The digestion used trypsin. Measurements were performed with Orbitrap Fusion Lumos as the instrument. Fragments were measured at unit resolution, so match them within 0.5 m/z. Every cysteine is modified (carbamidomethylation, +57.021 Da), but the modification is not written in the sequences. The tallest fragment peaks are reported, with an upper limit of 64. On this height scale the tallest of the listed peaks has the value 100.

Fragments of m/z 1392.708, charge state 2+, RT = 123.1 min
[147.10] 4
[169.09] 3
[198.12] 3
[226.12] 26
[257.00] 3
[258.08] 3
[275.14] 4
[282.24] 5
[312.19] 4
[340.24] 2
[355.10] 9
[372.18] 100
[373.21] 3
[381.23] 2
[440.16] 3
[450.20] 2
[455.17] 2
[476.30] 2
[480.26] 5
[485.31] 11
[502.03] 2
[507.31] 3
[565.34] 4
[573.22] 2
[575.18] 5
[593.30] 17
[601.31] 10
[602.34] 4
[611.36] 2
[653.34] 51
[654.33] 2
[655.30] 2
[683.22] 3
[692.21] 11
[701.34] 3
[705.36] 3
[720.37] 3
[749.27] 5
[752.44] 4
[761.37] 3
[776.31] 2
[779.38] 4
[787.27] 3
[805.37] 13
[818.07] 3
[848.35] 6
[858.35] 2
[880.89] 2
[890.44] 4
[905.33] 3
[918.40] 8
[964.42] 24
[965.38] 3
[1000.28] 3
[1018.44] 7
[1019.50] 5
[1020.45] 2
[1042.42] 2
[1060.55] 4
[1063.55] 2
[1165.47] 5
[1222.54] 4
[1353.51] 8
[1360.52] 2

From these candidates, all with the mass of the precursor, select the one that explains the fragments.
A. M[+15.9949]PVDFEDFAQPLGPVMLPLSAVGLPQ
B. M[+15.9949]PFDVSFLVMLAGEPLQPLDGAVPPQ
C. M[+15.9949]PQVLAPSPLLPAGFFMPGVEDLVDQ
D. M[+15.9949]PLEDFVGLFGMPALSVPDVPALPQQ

Pick D, M[+15.9949]PLEDFVGLFGMPALSVPDVPALPQQ. Counting the matched b and y ions gives 1 for A, 5 for B, 2 for C and 16 for D.

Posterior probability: 99%
Identified fragments:
147.10	y(1)
257.00	y(2)-18
275.14	y(2)
340.24	b(3)-18
355.10	y(3)-17
372.18	y(3)
373.21	y(3) M+1
485.31	y(4)
653.34	y(6)
654.33	y(6) M+1
749.27	b(6)
752.44	y(7)
848.35	b(7)
905.33	b(8)
964.42	y(9)
965.38	y(9) M+1
1018.44	b(9)
1019.50	b(9) M+1
1063.55	y(10)
1165.47	b(10)
1222.54	b(11)
1353.51	b(12)